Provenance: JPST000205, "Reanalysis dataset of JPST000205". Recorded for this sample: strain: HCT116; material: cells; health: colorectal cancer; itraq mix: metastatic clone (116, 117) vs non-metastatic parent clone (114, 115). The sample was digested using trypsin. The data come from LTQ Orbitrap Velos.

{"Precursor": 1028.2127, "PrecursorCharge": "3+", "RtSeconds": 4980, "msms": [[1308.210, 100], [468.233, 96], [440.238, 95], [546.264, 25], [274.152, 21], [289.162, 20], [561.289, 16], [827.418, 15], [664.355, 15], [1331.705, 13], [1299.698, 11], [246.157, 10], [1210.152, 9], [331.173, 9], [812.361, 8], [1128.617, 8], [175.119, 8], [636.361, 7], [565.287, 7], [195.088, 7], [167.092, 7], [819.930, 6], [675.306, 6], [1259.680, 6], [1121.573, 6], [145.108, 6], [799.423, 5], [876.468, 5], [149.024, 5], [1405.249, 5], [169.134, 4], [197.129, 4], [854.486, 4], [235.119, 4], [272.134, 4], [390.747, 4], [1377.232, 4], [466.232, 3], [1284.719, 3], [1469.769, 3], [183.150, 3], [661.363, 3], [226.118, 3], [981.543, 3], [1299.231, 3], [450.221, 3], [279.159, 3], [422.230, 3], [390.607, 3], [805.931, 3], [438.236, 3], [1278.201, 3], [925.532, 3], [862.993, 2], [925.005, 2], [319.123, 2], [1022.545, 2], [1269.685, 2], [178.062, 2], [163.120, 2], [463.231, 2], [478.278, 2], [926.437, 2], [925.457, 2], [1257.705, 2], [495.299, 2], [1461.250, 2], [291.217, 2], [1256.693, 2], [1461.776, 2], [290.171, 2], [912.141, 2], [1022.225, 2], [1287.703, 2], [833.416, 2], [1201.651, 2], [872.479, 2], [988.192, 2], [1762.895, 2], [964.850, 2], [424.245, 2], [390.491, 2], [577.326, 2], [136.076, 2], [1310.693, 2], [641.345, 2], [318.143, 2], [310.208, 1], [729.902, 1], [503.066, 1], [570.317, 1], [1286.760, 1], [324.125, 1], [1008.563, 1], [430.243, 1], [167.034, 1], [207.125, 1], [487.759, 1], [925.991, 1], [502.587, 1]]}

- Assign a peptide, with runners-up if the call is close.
  [iTRAQ4plex]-EGHPVYPQLRPGYIPIPVLHEGAENR
Reliability: almost certain

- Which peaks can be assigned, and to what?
  Y immonium = 136.076, tag ion = 145.108, internal GH-CO = 167.092, internal PV-CO = 169.134, y1 = 175.119, internal GH = 195.088, internal PV = 197.129, internal HP-CO = 207.125, internal PQ = 226.118, internal HP = 235.119, a1 = 246.157, y2-NH3 = 272.134, b1 = 274.152, y2 = 289.162, internal PGY = 318.143, b2 = 331.173, a3 = 440.238, b3-H2O = 450.221, y8^2 = 463.231, b3 = 468.233, y5 = 546.264, y10^2 = 561.289, b4 = 565.287, a5 = 636.361, b10^2 = 661.363, b5 = 664.355, y6 = 675.306, a6 = 799.423, y7 = 812.361, b13^2 = 819.930, b6 = 827.418, y23^3 = 872.479, b14^2 = 876.468, b15^2 = 925.005, y8 = 925.457, b16^2 = 981.543, prec-H2O^3 = 1022.225, prec-NH3^3 = 1022.545, y10 = 1121.573, y20^2 = 1128.617, y21^2 = 1210.152, y22^2 = 1259.680, y23-NH3^2 = 1299.698, y23^2 = 1308.210, y12 = 1331.705, y25^2 = 1405.249